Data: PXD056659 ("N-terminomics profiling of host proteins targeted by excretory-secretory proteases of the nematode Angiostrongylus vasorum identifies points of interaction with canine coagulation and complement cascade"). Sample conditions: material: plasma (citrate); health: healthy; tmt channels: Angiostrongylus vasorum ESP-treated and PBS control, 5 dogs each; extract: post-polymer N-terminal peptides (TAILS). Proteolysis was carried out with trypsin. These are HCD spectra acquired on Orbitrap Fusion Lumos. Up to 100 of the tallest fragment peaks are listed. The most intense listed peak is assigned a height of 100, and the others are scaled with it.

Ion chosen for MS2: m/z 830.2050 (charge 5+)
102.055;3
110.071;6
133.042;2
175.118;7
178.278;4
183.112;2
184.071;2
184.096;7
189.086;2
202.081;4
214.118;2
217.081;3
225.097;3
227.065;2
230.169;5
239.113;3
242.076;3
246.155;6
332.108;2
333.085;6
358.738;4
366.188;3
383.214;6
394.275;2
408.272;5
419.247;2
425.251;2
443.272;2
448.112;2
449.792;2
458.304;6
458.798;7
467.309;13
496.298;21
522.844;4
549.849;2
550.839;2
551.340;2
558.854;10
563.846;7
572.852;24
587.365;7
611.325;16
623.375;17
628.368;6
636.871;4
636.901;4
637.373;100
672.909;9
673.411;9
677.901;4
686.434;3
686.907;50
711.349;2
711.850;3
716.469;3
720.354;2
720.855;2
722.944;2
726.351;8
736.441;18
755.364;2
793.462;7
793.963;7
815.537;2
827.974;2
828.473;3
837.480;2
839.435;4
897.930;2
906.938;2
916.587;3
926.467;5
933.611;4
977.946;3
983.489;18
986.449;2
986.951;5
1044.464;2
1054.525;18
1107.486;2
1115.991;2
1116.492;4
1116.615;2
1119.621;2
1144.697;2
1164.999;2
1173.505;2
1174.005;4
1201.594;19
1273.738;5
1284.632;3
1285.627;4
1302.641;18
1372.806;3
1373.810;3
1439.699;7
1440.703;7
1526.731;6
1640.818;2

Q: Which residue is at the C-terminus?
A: That is arginine (R).

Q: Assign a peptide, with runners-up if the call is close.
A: {"[TMT6plex]-K[TMT6plex]EVTK[Succinyl]EVVNSEDGSDC[Carbamidomethyl]GDLSHTFAGSLDDLHAR": "highly likely"}

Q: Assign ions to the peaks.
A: 102.06 is Imm-E | 110.07 is Imm-H | 133.04 is Imm-C(cam) | 175.12 is y1+ | 184.07 is internal NS-H2O | 189.09 is internal SE-CO | 202.08 is internal NS | 214.12 is internal VN | 217.08 is internal SE | 225.10 is internal SH | 230.17 is whole tag | 239.11 is internal HT | 246.16 is y2+ | 332.11 is internal SED | 333.09 is internal DC[Carbamidomethyl]G | 358.74 is b2++ | 366.19 is y3-NH3+ | 383.21 is y3+ | 408.27 is b3++ | 425.25 is b6+++ | 448.11 is internal DC[Carbamidomethyl]GD | 449.79 is b4-H2O++ | 458.80 is b4++ | 496.30 is y4+ | 563.85 is b5-H2O++ | 572.85 is b5++ | 611.33 is y5+ | 628.37 is b6-H2O++ | 637.37 is b6++ | 677.90 is b7-H2O++ | 686.91 is b7++ | 711.35 is y13-H2O++ | 711.85 is y13-H2O++ 13C | 716.47 is b2+ | 720.35 is y13++ | 720.86 is y13++ 13C | 726.35 is y6+ | 736.44 is b8++ | 793.46 is b9++ | 793.96 is b9++ 13C | 815.54 is b3+ | 827.97 is b10-H2O++ | 828.47 is b10-H2O++ 13C | 839.44 is y7+ | 897.93 is y17-NH3++ | 916.59 is b4+ | 926.47 is y8+ | 977.95 is y18-NH3++ | 983.49 is y9+ | 986.45 is y18++ | 986.95 is y18++ 13C | 1054.53 is y10+ | 1107.49 is y21-NH3++ | 1115.99 is y21++ | 1116.49 is y21++ 13C | 1144.70 is b5+ | 1165.00 is y22-NH3++ | 1173.51 is y22++ | 1174.01 is y22++ 13C | 1201.59 is y11+ | 1273.74 is b6+ | 1284.63 is y12-H2O+ | 1285.63 is y12-H2O+ 13C | 1302.64 is y12+ | 1372.81 is b7+ | 1373.81 is b7+ 13C | 1439.70 is y13+ | 1440.70 is y13+ 13C | 1526.73 is y14+

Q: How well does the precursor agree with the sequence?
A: Theoretical m/z = 830.2043, thus error = +0.8 ppm.

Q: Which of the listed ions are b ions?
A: b2, b3, b4, b5, b6, b7, b8 and b9.

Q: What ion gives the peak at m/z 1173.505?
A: The peak at m/z 1173.505 comes from y22++, that is, the last 22 residues (DGSDCGDLSHTFAGSLDDLHAR), charge 2+.